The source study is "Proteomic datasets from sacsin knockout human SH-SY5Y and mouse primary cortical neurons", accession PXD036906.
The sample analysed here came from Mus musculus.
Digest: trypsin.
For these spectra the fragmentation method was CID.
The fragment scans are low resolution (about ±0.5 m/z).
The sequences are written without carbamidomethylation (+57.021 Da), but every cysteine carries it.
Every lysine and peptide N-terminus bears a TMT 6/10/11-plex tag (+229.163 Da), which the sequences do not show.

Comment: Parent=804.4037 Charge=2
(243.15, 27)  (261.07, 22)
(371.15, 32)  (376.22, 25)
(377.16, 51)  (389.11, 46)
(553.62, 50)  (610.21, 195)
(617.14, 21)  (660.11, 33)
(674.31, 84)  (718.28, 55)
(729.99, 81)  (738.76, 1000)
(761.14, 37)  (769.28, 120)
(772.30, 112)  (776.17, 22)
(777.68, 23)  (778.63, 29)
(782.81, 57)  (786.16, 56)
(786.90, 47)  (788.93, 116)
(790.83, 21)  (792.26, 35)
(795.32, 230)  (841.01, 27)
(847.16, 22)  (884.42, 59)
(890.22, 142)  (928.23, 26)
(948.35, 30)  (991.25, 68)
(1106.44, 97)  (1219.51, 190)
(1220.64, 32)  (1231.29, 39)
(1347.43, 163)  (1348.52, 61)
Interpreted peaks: 261.07 is y2 +EL, 389.11 is y3 +Q, 617.14 is y5 +DL, 718.28 is y6 +T, 847.16 is y7 +E, 948.35 is y8 +T, 1231.29 is y11 +PDA, 377.16 is b1 +F, 660.11 is b4 +PDA, 761.14 is b5 +T, 890.22 is b6 +E, 991.25 is b7 +T, 1106.44 is b8 +D, 1219.51 is b9 +L, 1347.43 is b10 +Q, 371.15 is y3-H2O, 795.32 is precursor-H2O++, 1220.64 is b9 isotope, 1348.52 is b10 isotope
Candidates:
1) FPDATETDLQEL	very strong, 99%
PTMs: only the fixed ones
Formula: C68[13C]4H111N14[15N]O26
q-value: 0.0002
Protein's organism: Bos taurus
Neutral mass: 1606.793 Da
Termini: one end was not made by the enzyme